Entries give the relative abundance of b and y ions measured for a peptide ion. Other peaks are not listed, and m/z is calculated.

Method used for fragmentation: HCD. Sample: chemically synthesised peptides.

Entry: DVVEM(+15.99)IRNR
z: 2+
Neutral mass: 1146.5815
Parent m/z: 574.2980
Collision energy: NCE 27
#ProductMz,norm. int.,Annotation
516.78,100,y(8) 2+
215.10,27,b(2)
175.12,23,y(1)
353.19,21,y(5) 2+
314.17,12,b(3)
973.48,10,b(8)
467.25,10,y(7) 2+
289.16,8,y(2)
859.43,6,b(7)
443.21,4,b(4)
834.43,4,y(6)
558.35,4,y(4)
417.72,3,y(6) 2+
590.25,3,b(5)

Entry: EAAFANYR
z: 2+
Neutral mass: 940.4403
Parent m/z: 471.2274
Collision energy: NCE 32
#ProductMz,norm. int.,Annotation
523.26,100,y(4)
670.33,48,y(5)
741.37,39,y(6)
452.23,32,y(3)
201.09,16,b(2)
338.18,9,y(2)
175.12,8,y(1)
335.67,6,y(5) 2+
272.12,5,b(3)
812.40,5,y(7)
371.19,1,y(6) 2+

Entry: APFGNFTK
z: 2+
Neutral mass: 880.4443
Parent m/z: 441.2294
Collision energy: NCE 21
#ProductMz,norm. int.,Annotation
405.71,100,y(7) 2+
713.36,32,y(6)
169.10,13,b(2)
566.29,11,y(5)
357.18,9,y(6) 2+
810.41,4,y(7)
316.17,3,b(3)
147.11,2,y(1)
509.27,1,y(4)
248.16,1,y(2)
735.35,1,b(7)
395.23,1,y(3)
634.30,1,b(6)
373.19,1,b(4)
487.23,1,b(5)

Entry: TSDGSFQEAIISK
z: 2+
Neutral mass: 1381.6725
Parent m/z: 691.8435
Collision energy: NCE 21
#ProductMz,norm. int.,Annotation
234.14,100,y(2)
347.23,95,y(3)
189.09,61,b(2)
597.80,51,y(11) 2+
935.52,44,y(8)
1194.60,43,y(11)
788.45,39,y(7)
660.39,33,y(6)
1079.57,30,y(10)
304.11,30,b(3)
641.32,26,y(12) 2+
460.31,26,y(4)
531.35,23,y(5)
1036.46,22,b(10)
448.17,19,b(5)
1149.54,17,b(11)
1022.55,17,y(9)
361.14,16,b(4)
147.11,15,y(1)
595.24,12,b(6)
923.37,9,b(9)
723.29,8,b(7)
852.34,6,b(8)
1236.57,3,b(12)
540.29,3,y(10) 2+
1281.63,3,y(12)
468.26,3,y(8) 2+
511.78,2,y(9) 2+

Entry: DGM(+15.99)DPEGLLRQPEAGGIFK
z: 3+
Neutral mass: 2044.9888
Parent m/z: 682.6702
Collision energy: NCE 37
#ProductMz,norm. int.,Annotation
294.18,100,y(2)
806.45,88,y(15) 2+
147.11,58,y(1)
320.09,50,b(3)
693.40,35,y(13) 2+
592.35,20,y(6)
818.44,18,y(8)
173.06,17,b(2)
757.92,17,y(14) 2+
521.31,15,y(5)
435.12,13,b(4)
608.35,11,y(11) 2+
863.96,11,y(16) 2+
464.29,9,y(4)
551.80,7,y(10) 2+
407.27,7,y(3)
721.39,4,y(7)
1102.60,4,y(10)
664.89,4,y(12) 2+
1215.68,4,y(11)
1385.79,4,y(13)
409.72,3,y(8) 2+
946.50,3,y(9)
261.16,2,y(5) 2+
532.17,1,b(5)